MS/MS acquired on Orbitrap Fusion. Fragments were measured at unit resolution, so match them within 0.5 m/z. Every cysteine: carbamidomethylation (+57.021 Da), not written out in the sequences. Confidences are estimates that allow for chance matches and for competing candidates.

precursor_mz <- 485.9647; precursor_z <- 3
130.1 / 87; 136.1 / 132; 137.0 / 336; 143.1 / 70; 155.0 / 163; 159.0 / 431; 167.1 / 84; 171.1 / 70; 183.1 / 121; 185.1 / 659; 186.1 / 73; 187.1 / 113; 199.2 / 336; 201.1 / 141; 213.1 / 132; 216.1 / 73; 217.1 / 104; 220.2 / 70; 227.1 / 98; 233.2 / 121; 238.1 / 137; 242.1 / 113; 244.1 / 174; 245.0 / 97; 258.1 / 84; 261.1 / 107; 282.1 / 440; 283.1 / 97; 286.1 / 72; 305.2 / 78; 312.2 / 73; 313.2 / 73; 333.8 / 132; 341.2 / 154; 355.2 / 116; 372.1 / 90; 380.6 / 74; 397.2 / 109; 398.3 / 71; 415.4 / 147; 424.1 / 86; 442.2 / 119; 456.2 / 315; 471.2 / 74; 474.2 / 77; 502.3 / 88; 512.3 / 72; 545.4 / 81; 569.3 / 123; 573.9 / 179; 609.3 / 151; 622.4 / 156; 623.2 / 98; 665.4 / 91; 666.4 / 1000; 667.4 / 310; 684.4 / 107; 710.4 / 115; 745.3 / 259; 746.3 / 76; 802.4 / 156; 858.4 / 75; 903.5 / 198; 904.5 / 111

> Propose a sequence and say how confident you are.
LVPGWTK(+8)PITIGR(+10) - high

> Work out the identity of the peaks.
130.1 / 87 unassigned; 136.1 / 132 unassigned; 137.0 / 336 unassigned; 143.1 / 70 unassigned; 155.0 / 163 unassigned; 159.0 / 431 imm. W; 167.1 / 84 y1-H2O; 171.1 / 70 unassigned; 183.1 / 121 unassigned; 185.1 / 659 y1; 186.1 / 73 unassigned; 187.1 / 113 unassigned; 199.2 / 336 unassigned; 201.1 / 141 unassigned; 213.1 / 132 b2; 216.1 / 73 unassigned; 217.1 / 104 unassigned; 220.2 / 70 unassigned; 227.1 / 98 unassigned; 233.2 / 121 unassigned; 238.1 / 137 unassigned; 242.1 / 113 y2; 244.1 / 174 unassigned; 245.0 / 97 unassigned; 258.1 / 84 unassigned; 261.1 / 107 unassigned; 282.1 / 440 a3; 283.1 / 97 unassigned; 286.1 / 72 unassigned; 305.2 / 78 unassigned; 312.2 / 73 unassigned; 313.2 / 73 unassigned; 333.8 / 132 y6 2+; 341.2 / 154 unassigned; 355.2 / 116 y3; 372.1 / 90 unassigned; 380.6 / 74 unassigned; 397.2 / 109 unassigned; 398.3 / 71 unassigned; 415.4 / 147 unassigned; 424.1 / 86 unassigned; 442.2 / 119 unassigned; 456.2 / 315 y4; 471.2 / 74 unassigned; 474.2 / 77 unassigned; 502.3 / 88 unassigned; 512.3 / 72 unassigned; 545.4 / 81 y9 2+; 569.3 / 123 y5; 573.9 / 179 y10 2+; 609.3 / 151 unassigned; 622.4 / 156 y11 2+; 623.2 / 98 unassigned; 665.4 / 91 unassigned; 666.4 / 1000 y6; 667.4 / 310 y6 isotope; 684.4 / 107 unassigned; 710.4 / 115 unassigned; 745.3 / 259 unassigned; 746.3 / 76 unassigned; 802.4 / 156 y7; 858.4 / 75 unassigned; 903.5 / 198 y8; 904.5 / 111 y8 isotope